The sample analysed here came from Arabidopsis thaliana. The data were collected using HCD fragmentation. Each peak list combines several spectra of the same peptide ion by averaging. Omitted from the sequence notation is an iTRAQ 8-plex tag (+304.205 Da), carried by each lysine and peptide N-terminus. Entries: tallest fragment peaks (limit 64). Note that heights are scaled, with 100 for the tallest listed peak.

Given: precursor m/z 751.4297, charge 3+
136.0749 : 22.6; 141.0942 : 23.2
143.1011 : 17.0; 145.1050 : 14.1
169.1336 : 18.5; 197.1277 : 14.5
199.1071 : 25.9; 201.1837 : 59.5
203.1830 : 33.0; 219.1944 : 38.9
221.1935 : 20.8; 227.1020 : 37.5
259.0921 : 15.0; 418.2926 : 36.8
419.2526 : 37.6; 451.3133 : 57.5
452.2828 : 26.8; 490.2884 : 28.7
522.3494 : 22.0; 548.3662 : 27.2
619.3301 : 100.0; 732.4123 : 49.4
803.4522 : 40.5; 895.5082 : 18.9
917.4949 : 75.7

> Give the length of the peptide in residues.
15 residues in total.

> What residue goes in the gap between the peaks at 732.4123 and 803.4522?
The gap equals 71.0399 and corresponds to alanine (A), which has a residue mass of 71.0371.

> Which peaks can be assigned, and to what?
int(PE-CO) at 199.11 | int(PE) at 227.10 | b1 at 419.25 | y1 at 451.31 | b2 at 490.29 | y2 at 522.35 | b3 at 619.33 | b4 at 732.41 | b5 at 803.45 | y5 at 895.51 | b6 at 917.49

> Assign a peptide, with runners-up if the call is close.
NAELANLLVDPEFAK
Confidence: 0.99

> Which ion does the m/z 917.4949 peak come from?
m/z 917.4949 is identified as b6, representing the first 6 residues (NAELAN), charge 1+.

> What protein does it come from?
6-phosphogluconate dehydrogenase, decarboxylating 2 (PGD2, Q9FWA3), residues 392 to 406.